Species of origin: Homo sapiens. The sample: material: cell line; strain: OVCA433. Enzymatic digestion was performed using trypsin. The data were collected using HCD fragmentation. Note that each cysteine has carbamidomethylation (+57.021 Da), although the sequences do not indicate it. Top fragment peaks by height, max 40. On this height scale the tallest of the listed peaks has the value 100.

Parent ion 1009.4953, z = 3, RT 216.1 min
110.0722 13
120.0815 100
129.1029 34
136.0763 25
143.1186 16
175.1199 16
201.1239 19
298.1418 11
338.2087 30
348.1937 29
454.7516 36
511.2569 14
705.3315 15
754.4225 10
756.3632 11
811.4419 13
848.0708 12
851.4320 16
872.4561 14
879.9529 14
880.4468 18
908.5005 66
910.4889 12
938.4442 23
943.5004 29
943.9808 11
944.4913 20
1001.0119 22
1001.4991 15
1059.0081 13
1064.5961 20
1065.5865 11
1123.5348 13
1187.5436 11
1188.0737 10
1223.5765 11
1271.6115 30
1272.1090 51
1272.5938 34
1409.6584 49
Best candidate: [Gln->pyro-Glu]-QLLFPAEEDNGAGPPRDGDGVPGGGPLSPAR, 0.90
Modified residues: cyclisation to pyroglutamate on the N-terminus | Molecular formula: C131H200N38O45 | Precursor mass error: +3.7 ppm | Protein match: Rho guanine nucleotide exchange factor 1 (ARHGEF1, Q92888) | Position in protein: 836-866 | Observed mass: 3025.464 Da | Stretches of unproven order: Q1-L3, P5-A6, E7-D9, G11-A12, P14-D19, G20-V21, G24-A30
Fragment matches: 120.0815: imm F, 908.5005: y10, 1272.1090: y27^2+i, 454.7516: y10^2, 338.2087: b3, 1271.6115: y27^2, 1001.0119: y22^2, 1064.5961: y12, 880.4468: y19^2+i, 851.4320: y18^2, 175.1199: y1, 879.9529: y19^2, 811.4419: y9, 1187.5436: y25^2, 943.9808: y21^2, 298.1418: int. PAE, 754.4225: y8
Likely co-fragmented peptide: SIFYVPDMKPSMFDVSR (2+), giving 201.1239: b2, 348.1937: b3, 511.2569: b4, 938.4442: y8, 1409.6584: y12